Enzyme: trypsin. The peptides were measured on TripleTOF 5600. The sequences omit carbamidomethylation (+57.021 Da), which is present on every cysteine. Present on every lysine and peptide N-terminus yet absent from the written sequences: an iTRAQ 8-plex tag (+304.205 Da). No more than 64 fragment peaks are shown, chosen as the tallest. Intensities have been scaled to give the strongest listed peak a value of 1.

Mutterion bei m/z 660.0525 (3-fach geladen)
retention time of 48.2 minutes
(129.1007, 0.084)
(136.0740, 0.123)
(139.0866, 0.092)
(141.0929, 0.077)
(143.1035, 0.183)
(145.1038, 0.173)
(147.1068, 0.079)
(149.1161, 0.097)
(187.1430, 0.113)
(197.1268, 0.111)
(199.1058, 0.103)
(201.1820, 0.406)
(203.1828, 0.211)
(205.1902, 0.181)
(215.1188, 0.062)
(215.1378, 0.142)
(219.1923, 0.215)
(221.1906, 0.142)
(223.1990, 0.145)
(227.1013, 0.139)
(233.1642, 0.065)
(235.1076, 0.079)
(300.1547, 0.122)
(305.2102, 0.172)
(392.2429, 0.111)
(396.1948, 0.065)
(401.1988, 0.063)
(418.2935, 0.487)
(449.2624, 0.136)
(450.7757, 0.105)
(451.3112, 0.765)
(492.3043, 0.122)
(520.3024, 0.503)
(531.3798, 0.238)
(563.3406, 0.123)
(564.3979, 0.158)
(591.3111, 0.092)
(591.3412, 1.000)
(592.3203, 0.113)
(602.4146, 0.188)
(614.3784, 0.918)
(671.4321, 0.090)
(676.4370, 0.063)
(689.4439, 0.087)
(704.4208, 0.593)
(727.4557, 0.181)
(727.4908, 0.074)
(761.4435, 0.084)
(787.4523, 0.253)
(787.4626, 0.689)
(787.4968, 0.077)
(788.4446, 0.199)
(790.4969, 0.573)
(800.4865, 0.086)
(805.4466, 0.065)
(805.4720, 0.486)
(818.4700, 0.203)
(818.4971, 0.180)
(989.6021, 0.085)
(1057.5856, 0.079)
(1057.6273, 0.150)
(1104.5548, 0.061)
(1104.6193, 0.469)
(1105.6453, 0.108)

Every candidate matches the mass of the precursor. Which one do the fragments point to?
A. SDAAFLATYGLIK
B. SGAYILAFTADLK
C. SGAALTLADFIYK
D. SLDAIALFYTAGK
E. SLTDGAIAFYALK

Answer C: SGAALTLADFIYK.

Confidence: 99%
Labelled peaks:
136.0740  imm Y
187.1430  internal LT-CO
197.1268  internal LT-H2O
215.1378  internal LT
300.1547  internal LAD
305.2102  cleaved tag
392.2429  b1
401.1988  internal TLAD
449.2624  b2
451.3112  y1
492.3043  a3
520.3024  b3
563.3406  a4
591.3412  b4
614.3784  y2
704.4208  b5
727.4557  y3
787.4626  b6-H2O
805.4720  b6
989.6021  b8
1104.6193  b9